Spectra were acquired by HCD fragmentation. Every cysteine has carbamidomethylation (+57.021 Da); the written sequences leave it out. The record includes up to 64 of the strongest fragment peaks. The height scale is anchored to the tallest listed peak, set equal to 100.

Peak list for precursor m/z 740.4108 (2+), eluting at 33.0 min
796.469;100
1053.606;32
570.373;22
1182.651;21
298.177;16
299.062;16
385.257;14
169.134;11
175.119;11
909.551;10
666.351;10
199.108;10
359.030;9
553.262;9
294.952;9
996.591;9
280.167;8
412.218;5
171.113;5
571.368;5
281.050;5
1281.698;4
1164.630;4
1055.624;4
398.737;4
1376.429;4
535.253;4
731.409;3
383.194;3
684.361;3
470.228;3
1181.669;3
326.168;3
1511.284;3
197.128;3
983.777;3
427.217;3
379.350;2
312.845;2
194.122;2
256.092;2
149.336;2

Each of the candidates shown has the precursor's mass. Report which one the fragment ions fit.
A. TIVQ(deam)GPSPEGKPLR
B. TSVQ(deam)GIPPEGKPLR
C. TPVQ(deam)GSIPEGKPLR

Best fit: C
The matched b and y ions number 6 for A, 6 for B and 13 for C.

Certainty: firm
Identified fragments:
169.134 → internal PV-CO
171.113 → a2
175.119 → y1
197.128 → internal PV
199.108 → b2
280.167 → b3-H2O
298.177 → b3
383.194 → internal PVQ(deam)G
385.257 → y3
398.737 → y7²⁺
412.218 → internal PEGK
427.217 → b4
470.228 → internal PVQ(deam)GS
553.262 → b6-H2O
570.373 → y5
666.351 → b7-H2O
684.361 → b7
731.409 → parent-H2O²⁺
796.469 → y7
909.551 → y8
996.591 → y9
1053.606 → y10
1164.630 → y11-H2O
1182.651 → y11